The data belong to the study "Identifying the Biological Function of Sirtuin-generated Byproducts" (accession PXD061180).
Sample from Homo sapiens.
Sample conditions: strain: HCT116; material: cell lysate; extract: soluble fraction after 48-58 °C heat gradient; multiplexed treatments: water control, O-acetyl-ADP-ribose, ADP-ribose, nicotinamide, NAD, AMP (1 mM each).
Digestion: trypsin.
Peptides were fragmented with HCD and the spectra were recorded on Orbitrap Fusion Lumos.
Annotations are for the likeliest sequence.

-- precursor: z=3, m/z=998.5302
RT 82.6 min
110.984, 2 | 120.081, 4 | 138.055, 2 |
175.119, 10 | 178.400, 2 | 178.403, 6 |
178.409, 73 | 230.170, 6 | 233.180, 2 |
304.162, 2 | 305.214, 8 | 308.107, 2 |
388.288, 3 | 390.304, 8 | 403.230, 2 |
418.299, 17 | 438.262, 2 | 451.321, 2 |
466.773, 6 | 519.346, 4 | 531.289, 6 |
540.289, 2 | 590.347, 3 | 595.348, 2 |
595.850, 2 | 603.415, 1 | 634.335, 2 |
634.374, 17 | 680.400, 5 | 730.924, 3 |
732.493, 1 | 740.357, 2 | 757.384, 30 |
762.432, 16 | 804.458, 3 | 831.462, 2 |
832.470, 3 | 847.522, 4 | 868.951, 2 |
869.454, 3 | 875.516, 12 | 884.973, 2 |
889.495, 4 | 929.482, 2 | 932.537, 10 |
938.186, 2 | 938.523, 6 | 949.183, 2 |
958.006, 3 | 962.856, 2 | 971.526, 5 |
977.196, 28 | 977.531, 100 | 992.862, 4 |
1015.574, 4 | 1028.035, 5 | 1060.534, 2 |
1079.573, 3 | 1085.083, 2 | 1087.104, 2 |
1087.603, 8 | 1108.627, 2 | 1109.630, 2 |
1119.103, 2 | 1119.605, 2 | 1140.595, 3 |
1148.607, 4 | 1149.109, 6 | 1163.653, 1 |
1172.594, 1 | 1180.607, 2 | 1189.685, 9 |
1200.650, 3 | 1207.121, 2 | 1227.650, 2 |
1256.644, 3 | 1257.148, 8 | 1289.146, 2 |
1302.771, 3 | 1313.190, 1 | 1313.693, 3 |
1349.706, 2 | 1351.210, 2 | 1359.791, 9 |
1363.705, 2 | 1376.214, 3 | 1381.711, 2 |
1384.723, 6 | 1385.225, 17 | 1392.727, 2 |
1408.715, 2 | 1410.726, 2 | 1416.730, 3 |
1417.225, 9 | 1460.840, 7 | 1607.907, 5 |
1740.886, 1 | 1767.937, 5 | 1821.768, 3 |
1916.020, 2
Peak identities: 175.119 y1, 304.162 y2, 403.230 y3, 531.289 y4, 757.384 y6, 1189.685 y7, 595.348 y7^2, 1302.771 y8, 1359.791 y9, 680.400 y9^2, 1460.840 y10, 730.924 y10^2, 1607.907 y11, 804.458 y11^2, 1767.937 y12, 958.006 y13^2, 1180.607 y17^2, 418.299 b1, 519.346 b2, 634.374 b3, 762.432 b4, 875.516 b5, 932.537 b6, 1079.573 b7, 1119.103 b14^2, 740.357 y6-NH3, 1148.607 y17-CH4SO^2, 1015.574 b7-CH4SO, 1740.886 b13-CH4SO, 390.304 a1, 847.522 a5, 977.196 precursor-CH4SO^3, 992.862 precursor-NH3^3, 603.415 internal GLK[TMTpro], 120.081 immonium F, 305.214 intact tag, 595.850 y7^2 isotope, 1119.605 b14^2 isotope, 1149.109 y17-CH4SO^2 isotope
Putative peptide: [TMTpro]-ITDQIGM[Oxidation]FC[Carbamidomethyl]FTGLK[TMTpro]PEQVER (prob. 99%)
Elemental formula: C120[13C]14H215N29[15N]4O39S2; Calculated monoisotopic mass: 2992.5647 Da; Bonds covered: 18 of 19; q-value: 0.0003; From protein: Aspartate aminotransferase, mitochondrial (GOT2, P00505); Residues: 374-393; Termini: one end was not made by the enzyme; Stretches of unproven order: P15-E16